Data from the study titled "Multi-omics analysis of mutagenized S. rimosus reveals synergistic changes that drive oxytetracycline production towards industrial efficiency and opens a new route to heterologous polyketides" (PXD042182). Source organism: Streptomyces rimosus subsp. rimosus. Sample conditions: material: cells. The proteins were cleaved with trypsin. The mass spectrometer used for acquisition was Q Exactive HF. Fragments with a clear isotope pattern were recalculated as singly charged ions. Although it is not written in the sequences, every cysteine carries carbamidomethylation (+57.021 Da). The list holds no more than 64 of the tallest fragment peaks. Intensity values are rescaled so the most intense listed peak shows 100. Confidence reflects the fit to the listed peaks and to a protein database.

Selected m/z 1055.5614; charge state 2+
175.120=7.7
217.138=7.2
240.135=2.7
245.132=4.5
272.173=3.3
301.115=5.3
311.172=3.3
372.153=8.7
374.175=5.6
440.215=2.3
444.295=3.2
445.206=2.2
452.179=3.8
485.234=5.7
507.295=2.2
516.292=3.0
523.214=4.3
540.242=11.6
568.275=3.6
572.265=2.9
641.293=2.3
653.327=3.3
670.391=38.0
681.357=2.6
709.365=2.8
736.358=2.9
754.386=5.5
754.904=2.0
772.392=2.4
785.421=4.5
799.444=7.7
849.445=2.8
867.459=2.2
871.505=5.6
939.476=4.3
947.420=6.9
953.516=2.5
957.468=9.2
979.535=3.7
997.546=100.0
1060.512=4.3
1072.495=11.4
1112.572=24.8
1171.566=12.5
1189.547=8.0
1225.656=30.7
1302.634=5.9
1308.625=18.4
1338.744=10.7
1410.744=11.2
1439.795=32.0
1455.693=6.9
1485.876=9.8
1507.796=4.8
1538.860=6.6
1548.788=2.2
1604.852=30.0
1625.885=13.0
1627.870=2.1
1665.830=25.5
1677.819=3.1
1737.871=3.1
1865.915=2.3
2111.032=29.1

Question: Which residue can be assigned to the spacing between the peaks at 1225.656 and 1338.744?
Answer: The spacing of 113.088 matches leucine or isoleucine (L/I), whose residue mass is 113.084.

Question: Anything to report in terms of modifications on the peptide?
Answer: No, none to report.

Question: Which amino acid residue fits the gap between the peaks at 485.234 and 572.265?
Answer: The match is serine (S): gap 87.031, residue mass 87.032.

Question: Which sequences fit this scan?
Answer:
#1 GDQALSVTILDPTPSVAAAQR (99%)

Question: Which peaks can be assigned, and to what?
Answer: 175.120 y1, 301.115 b3, 372.153 b4, 485.234 b5, 516.292 y5, 572.265 b6, 653.327 b7-18, 772.392 b8, 799.444 y8, 867.459 b9-18, 979.535 y10-18, 997.546 y10, 1112.572 y11, 1225.656 y12, 1338.744 y13, 1439.795 y14, 1538.860 y15, 1625.885 y16